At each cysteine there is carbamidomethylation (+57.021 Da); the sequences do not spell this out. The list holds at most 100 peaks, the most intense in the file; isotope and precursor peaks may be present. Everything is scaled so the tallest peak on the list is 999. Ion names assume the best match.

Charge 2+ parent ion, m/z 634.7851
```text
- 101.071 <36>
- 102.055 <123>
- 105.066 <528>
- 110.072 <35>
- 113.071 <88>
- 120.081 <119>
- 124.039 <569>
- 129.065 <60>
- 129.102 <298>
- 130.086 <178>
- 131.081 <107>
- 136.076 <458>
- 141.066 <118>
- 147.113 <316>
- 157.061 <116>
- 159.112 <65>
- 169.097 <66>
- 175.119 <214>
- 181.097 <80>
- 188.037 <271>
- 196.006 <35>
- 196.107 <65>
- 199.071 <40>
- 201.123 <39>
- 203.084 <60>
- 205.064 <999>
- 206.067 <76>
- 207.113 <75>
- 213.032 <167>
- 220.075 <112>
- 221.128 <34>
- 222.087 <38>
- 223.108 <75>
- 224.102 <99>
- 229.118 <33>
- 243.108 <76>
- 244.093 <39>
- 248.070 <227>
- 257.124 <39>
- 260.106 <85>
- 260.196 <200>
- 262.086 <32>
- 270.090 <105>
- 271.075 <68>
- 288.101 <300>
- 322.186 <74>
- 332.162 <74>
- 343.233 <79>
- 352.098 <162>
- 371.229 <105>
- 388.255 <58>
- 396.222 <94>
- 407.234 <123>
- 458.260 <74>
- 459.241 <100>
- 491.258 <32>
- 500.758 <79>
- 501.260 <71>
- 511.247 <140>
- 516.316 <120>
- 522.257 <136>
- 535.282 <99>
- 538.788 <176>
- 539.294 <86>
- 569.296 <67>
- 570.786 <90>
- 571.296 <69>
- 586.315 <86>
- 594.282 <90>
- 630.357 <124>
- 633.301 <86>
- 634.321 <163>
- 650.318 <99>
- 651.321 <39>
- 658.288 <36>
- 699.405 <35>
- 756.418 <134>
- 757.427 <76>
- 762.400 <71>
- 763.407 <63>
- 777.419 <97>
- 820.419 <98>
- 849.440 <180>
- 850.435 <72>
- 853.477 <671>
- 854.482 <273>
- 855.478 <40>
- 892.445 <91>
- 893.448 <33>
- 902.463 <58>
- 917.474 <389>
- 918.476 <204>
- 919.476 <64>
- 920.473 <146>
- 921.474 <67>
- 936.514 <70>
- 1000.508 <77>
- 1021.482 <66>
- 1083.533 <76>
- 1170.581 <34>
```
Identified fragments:
147.113	y1
260.196	y2
388.255	y3
516.316	y5
630.357	y6
777.419	y7
892.445	y8
1021.482	y9
511.247	y9²⁺
248.070	b2
129.102	y1-H2O
130.086	y1-NH3
371.229	y3-NH3
220.075	a2
101.071	imm Q
102.055	imm E
120.081	imm F
893.448	y8 M+1
Top candidate: SCEDFNGAQLK (high)
PTMs: only the fixed ones | Chemical formula: C52H81N15O20S | Matched intensity: 19% | Bond coverage: 8 of 10 | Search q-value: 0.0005 | Precursor neutral mass: 1267.556 Da

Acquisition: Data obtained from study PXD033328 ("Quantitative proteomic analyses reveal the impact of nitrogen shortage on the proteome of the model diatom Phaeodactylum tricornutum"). Species sampled: Phaeodactylum tricornutum. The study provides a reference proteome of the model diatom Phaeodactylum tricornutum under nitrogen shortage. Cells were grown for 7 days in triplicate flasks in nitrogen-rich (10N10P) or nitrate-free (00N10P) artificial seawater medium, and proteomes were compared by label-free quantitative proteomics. 20 µg protein stacked in NuPAGE gel, in-gel trypsin digestion, tip-based strong cation exchange into 4 fractions, C18 desalting; nanoLC (Reprosil C18, 140 min gradient) on Q Exactive HF, data-dependent MS/MS. Conditions of this sample: strain: Pt1 CCMP2561; material: cells; time: 7 days. enzyme=trypsin. Setup: Q Exactive HF, HCD.